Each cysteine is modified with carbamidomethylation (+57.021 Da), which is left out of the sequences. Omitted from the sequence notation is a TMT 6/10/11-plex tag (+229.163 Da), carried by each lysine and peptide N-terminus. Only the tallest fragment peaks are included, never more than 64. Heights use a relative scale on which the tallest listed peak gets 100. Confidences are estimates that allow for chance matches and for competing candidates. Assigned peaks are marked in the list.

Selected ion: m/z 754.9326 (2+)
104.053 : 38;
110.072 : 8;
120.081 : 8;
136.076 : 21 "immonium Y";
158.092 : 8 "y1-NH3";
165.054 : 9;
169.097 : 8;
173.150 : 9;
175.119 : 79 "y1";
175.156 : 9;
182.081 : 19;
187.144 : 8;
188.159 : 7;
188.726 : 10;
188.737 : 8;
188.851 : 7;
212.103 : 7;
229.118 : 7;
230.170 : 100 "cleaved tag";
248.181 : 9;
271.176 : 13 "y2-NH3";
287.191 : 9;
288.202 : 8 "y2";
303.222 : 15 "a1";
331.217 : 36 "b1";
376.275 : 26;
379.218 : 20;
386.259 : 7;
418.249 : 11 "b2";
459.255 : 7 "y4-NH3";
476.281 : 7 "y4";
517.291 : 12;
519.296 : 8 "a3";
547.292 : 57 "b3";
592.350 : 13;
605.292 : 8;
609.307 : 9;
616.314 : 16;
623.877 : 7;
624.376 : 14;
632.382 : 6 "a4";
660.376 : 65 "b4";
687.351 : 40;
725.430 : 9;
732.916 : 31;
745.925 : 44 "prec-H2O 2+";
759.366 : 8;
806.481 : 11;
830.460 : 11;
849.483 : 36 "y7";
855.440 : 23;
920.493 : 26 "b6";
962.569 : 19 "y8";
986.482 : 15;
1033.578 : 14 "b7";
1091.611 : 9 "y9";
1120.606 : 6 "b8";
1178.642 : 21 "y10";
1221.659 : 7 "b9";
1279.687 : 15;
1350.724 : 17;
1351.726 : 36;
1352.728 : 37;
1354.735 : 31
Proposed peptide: TSELPYLSTIR
Estimated confidence: 99%
Close rivals: none in contention
Modified residues: only the fixed ones
Theoretical neutral mass: 1507.8449 Da
Mass error: +3.8 ppm
Source protein: Diguanylate phosphodiesterase (DQK91_01710, A0A6P1ZLJ6)

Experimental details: Organism: Oceanidesulfovibrio marinus. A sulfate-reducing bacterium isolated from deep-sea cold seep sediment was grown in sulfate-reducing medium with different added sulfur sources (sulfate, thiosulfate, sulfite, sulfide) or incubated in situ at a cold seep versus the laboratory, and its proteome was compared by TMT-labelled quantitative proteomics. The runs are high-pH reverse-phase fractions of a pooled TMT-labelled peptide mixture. Sample conditions: run type: fraction series; strain: CS1; material: cells. Proteolysis: trypsin. Instrument and fragmentation method: Q Exactive Plus, HCD.